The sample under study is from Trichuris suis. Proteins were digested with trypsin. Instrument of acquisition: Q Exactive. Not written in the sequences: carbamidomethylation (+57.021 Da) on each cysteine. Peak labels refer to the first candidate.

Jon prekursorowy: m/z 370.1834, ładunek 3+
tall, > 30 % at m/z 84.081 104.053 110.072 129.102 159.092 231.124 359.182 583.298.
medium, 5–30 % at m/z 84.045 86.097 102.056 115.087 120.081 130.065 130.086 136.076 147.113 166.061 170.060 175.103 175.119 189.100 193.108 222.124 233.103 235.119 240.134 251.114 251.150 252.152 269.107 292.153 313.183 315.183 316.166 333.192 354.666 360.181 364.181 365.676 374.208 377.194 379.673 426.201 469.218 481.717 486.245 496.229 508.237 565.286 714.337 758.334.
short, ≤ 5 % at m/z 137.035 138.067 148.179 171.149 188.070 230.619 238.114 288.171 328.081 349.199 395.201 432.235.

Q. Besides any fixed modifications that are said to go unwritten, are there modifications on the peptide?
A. Yes. To report: oxidation on H6.

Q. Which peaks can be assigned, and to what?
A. 147.113 (y1), 333.192 (y2), 486.245 (y3), 583.298 (y4), 292.153 (y4²⁺), 714.337 (y5), 426.201 (y6²⁺), 395.201 (b3), 481.717 (b7²⁺), 129.102 (y1-H2O), 130.086 (y1-NH3), 315.183 (y2-H2O), 316.166 (y2-NH3), 469.218 (y3-NH3), 565.286 (y4-H2O), 240.134 (b2-H2O), 377.194 (b3-H2O), 189.100 (b3-H2O²⁺), 508.237 (b4-H2O), 758.334 (b6-H2O), 379.673 (b6-H2O²⁺), 102.056 (a1), 364.181 (precursor-H2O³⁺), 251.114 (internal PH[+15.9949]), 269.107 (internal HM), 84.045 (Imm-E-H2O), 84.081 (Imm-K-NH3), 104.053 (Imm-M), 110.072 (Imm-H), 159.092 (Imm-W)

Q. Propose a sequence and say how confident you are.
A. EKHMPH[+15.9949]WK, 95%

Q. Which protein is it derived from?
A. Uncharacterized protein (M513_10152, A0A085LVK4), residues 333 to 340 (shared; other genes: 1).